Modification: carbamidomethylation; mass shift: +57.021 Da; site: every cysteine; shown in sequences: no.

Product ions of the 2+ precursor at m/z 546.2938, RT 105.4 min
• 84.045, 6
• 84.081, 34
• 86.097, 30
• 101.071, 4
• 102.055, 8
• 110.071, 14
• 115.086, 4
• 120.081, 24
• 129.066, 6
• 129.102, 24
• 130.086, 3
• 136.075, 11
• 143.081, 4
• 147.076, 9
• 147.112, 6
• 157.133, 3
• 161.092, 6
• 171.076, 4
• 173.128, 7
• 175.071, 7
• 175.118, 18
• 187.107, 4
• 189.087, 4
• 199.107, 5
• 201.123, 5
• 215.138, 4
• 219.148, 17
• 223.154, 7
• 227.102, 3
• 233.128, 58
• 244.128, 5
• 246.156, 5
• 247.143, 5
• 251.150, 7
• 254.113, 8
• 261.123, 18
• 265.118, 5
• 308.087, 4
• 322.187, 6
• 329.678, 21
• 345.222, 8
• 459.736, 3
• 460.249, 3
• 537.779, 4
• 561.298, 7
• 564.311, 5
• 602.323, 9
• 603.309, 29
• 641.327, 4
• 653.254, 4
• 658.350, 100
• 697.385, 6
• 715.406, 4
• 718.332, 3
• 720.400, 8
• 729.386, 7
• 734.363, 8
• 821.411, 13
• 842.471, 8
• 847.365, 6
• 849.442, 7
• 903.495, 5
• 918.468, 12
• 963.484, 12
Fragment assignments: 175.118: y1, 322.187: y2, 564.311: y4, 720.400: y6, 849.442: y7, 963.484: y8, 537.779: prec-NH3++, 84.045: Imm-E-H2O, 84.081: Imm-K-NH3, 86.097: Imm-L/I, 102.055: Imm-E, 120.081: Imm-F
Sequence: KNEGVIEFR (prob. 90%)
Mods: none; Mass error: -3.7 ppm; Intensity explained: 23%; Cleavages seen: 6 of 8; Observed mass: 1090.573 Da

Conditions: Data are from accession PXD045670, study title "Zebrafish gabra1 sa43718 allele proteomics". Sample species: Danio rerio. Proteomics of whole brain homogenates from zebrafish larvae carrying the gabra1 sa43718 nonsense allele compared with wildtype siblings. Pools of nine brains per genotype with two biological replicates were analysed to find proteins with abnormal expression after loss of gabra1 function. Sample details: material: whole brain homogenate. Enzyme: trypsin. Instrument used: Q Exactive.